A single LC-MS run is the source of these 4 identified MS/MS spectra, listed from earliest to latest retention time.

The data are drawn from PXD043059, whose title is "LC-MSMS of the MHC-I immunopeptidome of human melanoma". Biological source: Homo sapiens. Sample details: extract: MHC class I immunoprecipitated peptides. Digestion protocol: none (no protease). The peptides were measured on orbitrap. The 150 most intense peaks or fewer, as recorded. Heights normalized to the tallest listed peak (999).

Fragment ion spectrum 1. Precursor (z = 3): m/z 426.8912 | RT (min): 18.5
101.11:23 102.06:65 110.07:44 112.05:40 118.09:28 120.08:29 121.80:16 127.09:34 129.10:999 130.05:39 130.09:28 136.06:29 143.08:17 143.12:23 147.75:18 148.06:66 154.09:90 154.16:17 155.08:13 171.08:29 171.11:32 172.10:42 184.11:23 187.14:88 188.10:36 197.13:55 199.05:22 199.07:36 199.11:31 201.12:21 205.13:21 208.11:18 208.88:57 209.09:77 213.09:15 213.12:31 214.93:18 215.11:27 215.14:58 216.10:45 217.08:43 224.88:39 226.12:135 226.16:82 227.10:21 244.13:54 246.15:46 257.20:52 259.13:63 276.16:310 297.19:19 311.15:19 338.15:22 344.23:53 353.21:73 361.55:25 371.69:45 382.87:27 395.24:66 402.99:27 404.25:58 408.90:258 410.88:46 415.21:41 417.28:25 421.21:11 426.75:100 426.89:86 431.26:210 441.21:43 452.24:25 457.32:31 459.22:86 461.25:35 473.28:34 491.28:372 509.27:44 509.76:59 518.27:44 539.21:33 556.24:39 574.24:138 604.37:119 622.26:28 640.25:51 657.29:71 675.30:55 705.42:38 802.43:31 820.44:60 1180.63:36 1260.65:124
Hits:
#1 DKNTDTLSKKE (confidence 0.98)
Modifications: none; Chemical formula: C52H91N15O22; Calculated monoisotopic mass: 1277.6463 Da; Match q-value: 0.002; Taxon: Homo sapiens; Stretches of unproven order: D1-K2
Fragment assignments: 148.06 -> y1 | 276.16 -> y2 | 404.25 -> y3 | 491.28 -> y4 | 246.15 -> y4++ | 604.37 -> y5 | 705.42 -> y6 | 353.21 -> y6++ | 820.44 -> y7 | 461.25 -> y8++ | 518.27 -> y9++ | 244.13 -> b2 | 459.22 -> b4 | 574.24 -> b5 | 675.30 -> b6 | 338.15 -> b6++ | 130.05 -> y1-H2O | 259.13 -> y2-NH3 | 473.28 -> y4-H2O | 802.43 -> y7-H2O | 452.24 -> y8-H2O++ | 509.27 -> y9-H2O++ | 509.76 -> y9-NH3++ | 226.12 -> b2-H2O | 227.10 -> b2-NH3 | 171.08 -> b3-NH3++ | 441.21 -> b4-H2O | 556.24 -> b5-H2O | 657.29 -> b6-H2O | 421.21 -> precursor-NH3+++ | 426.89 -> precursor+++ | 457.32 -> int(LSKK) | 101.11 -> immonium K | 102.06 -> immonium E

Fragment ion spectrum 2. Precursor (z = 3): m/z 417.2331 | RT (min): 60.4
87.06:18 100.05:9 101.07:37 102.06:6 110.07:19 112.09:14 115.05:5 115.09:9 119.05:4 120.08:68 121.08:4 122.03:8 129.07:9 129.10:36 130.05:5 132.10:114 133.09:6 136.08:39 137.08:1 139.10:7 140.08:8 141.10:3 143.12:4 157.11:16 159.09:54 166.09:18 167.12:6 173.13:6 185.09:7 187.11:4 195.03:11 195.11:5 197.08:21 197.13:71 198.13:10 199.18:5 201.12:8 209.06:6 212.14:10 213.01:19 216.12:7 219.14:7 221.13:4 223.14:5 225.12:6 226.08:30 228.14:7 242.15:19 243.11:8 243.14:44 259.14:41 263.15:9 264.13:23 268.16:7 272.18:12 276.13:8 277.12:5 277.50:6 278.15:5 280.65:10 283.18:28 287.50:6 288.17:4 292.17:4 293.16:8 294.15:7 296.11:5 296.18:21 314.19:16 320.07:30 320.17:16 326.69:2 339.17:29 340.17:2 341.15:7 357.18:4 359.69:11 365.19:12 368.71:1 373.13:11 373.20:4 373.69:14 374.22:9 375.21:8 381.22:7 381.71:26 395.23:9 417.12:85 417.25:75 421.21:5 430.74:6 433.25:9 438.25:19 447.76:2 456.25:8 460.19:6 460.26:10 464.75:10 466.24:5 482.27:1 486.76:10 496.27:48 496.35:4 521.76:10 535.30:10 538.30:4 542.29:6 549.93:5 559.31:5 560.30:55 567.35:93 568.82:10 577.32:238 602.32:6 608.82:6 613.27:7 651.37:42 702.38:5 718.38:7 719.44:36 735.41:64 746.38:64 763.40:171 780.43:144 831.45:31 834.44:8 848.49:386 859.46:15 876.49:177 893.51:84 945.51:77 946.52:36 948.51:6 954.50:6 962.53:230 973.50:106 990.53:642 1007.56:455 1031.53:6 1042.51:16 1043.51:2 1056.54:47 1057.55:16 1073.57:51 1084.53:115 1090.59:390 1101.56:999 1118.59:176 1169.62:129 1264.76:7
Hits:
#1 RYTRWINQL (confidence 0.99)
Modifications: none; Chemical formula: C57H88N18O14; Calculated monoisotopic mass: 1248.6727 Da; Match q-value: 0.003; Taxon: Homo sapiens; Stretches of unproven order: R1-Y2
Fragment assignments: 132.10 -> y1 | 320.17 -> b2 | 421.21 -> b3 | 577.32 -> b4 | 763.40 -> b5 | 876.49 -> b6 | 990.53 -> b7 | 1118.59 -> b8 | 242.15 -> y2-H2O | 243.14 -> y2-NH3 | 357.18 -> y3-NH3 | 538.30 -> y8-H2O++ | 559.31 -> b4-H2O | 560.30 -> b4-NH3 | 280.65 -> b4-NH3++ | 746.38 -> b5-NH3 | 373.20 -> b5-H2O++ | 373.69 -> b5-NH3++ | 859.46 -> b6-NH3 | 973.50 -> b7-NH3 | 486.76 -> b7-H2O++ | 1101.56 -> b8-NH3 | 292.17 -> a2 | 735.41 -> a5 | 848.49 -> a6 | 962.53 -> a7 | 1090.59 -> a8 | 228.14 -> int(IN) | 243.11 -> int(NQ) | 87.06 -> immonium N | 101.07 -> immonium Q | 112.09 -> immonium R-NH3 | 136.08 -> immonium Y | 159.09 -> immonium W | 137.08 -> immonium Y isotope

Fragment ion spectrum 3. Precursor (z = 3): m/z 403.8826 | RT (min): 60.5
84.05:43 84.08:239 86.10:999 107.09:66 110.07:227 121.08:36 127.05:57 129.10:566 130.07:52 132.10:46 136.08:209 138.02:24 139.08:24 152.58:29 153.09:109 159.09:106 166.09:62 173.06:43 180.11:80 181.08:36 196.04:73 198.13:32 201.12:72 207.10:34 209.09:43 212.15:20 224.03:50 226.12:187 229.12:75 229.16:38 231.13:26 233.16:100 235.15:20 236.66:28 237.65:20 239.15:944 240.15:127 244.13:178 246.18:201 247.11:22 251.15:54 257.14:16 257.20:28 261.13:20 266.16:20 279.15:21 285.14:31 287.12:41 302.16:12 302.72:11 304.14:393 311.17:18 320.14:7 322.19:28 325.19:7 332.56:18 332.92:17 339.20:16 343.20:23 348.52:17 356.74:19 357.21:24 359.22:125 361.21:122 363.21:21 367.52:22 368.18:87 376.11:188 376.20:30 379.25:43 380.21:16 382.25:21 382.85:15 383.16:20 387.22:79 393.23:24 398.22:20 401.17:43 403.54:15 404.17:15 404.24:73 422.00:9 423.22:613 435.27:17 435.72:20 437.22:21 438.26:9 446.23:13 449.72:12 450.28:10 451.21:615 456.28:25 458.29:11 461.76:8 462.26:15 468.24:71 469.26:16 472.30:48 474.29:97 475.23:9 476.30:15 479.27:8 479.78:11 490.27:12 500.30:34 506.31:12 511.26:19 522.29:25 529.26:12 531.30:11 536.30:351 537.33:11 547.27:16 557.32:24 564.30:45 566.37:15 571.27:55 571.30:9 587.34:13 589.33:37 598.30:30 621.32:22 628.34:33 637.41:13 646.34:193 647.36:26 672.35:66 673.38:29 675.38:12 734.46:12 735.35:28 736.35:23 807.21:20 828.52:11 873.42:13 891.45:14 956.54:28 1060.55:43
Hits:
#1 RM[+15.9949]FIGDLDKV (confidence 0.99)
Modifications: oxidation on M2; Chemical formula: C53H88N14O16S; Calculated monoisotopic mass: 1208.6223 Da; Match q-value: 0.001; Stretches of unproven order: R1-M2, K9-V10
Fragment assignments: 246.18 -> y2 | 361.21 -> y3 | 474.29 -> y4 | 237.65 -> y4++ | 589.33 -> y5 | 646.34 -> y6 | 304.14 -> b2 | 152.58 -> b2++ | 451.21 -> b3 | 564.30 -> b4 | 621.32 -> b5 | 229.16 -> y2-NH3 | 343.20 -> y3-H2O | 456.28 -> y4-H2O | 571.30 -> y5-H2O | 628.34 -> y6-H2O | 240.15 -> b2-CH4SO | 287.12 -> b2-NH3 | 387.22 -> b3-CH4SO | 500.30 -> b4-CH4SO | 547.27 -> b4-NH3 | 557.32 -> b5-CH4SO | 302.16 -> b5-H2O++ | 672.35 -> b6-CH4SO | 423.22 -> a3 | 536.30 -> a4 | 357.21 -> int(LDK) | 401.17 -> int(GDLD) | 84.08 -> immonium K-NH3 | 86.10 -> immonium L/I

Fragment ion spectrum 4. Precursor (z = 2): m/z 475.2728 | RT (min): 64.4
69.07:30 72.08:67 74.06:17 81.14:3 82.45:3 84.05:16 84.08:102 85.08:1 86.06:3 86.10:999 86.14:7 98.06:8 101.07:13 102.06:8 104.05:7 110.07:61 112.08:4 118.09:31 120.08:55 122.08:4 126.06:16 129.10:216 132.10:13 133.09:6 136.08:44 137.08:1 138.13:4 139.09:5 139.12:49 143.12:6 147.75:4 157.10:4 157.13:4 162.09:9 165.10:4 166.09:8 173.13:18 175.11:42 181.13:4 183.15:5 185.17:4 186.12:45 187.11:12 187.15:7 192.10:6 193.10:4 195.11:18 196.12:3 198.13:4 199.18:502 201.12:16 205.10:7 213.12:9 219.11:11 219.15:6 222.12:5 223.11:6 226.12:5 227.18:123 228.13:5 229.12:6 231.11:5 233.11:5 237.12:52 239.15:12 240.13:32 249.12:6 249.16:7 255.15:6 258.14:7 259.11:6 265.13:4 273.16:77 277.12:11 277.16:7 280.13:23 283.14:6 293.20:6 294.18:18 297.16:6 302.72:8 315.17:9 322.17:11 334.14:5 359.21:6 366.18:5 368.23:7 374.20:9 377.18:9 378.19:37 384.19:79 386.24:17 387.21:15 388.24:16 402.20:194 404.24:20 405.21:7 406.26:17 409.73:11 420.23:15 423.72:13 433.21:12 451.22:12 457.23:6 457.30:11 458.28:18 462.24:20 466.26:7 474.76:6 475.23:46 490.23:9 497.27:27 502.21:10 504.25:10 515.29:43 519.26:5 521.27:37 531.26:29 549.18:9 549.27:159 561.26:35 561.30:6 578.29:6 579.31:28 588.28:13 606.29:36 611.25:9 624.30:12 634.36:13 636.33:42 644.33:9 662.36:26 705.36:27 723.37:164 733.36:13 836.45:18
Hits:
#1 ILSGKEFGV (confidence 0.99)
Modifications: none; Chemical formula: C44H72N10O13; Calculated monoisotopic mass: 948.5280 Da; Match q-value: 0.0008; Stretches of unproven order: none
Fragment assignments: 118.09 -> y1 | 175.11 -> y2 | 322.17 -> y3 | 451.22 -> y4 | 579.31 -> y5 | 636.33 -> y6 | 723.37 -> y7 | 836.45 -> y8 | 227.18 -> b2 | 157.10 -> y2-H2O | 433.21 -> y4-H2O | 705.36 -> y7-H2O | 409.73 -> y8-H2O++ | 199.18 -> a2 | 466.26 -> precursor-H2O++ | 173.13 -> int(LS-CO) | 186.12 -> int(GK) | 201.12 -> int(LS) | 205.10 -> int(FG) | 240.13 -> int(KE-H2O) | 249.12 -> int(EF-CO) | 255.15 -> int(SGK-H2O) | 258.14 -> int(KE) | 259.11 -> int(EF-H2O) | 273.16 -> int(SGK) | 277.12 -> int(EF) | 297.16 -> int(GKE-H2O) | 315.17 -> int(GKE) | 334.14 -> int(EFG) | 386.24 -> int(LSGK) | 402.20 -> int(SGKE) | 405.21 -> int(KEF) | 462.24 -> int(GKEF) | 72.08 -> immonium V | 84.05 -> immonium E-H2O | 84.08 -> immonium K-NH3 | 86.10 -> immonium L/I | 102.06 -> immonium E | 120.08 -> immonium F | 85.08 -> immonium K-NH3 isotope